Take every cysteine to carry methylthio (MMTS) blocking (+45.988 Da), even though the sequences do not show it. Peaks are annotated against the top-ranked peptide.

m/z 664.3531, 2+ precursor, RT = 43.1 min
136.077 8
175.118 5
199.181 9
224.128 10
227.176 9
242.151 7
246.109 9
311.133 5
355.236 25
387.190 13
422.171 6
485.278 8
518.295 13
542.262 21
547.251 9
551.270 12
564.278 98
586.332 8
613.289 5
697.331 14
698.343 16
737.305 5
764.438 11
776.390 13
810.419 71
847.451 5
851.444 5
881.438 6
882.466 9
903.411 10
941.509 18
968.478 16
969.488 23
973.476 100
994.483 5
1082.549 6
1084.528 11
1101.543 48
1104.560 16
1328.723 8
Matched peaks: Imm-Y 136.077, y1 175.118, a2 199.181, b2 227.176, LQ internal 242.151, b3 355.236, b4 518.295, y8-H2O²⁺ 542.262, y4-NH3 547.251, y8²⁺ 551.270, y4 564.278, b6 764.438, y6 810.419, y7 973.476, y8-NH3 1084.528, y8 1101.543
Top candidate: ILQYFVPYER
Posterior probability: 98%
PTMs: none
Matched intensity: 66%
Bond coverage: 5 of 9
From protein: Peptidyl-prolyl cis-trans isomerase (Tb07.28B13.640, Q57WF8)
Protein's organism: Trypanosoma brucei
Residues the ladder does not order: F5-V6, P7-E9

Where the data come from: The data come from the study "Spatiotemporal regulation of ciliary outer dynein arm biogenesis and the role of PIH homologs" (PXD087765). Species: Trypanosoma brucei. The sample: genotype: PIH1D1 RNAi knockdown. Digestion enzyme: trypsin. Which instrument? TripleTOF 5600.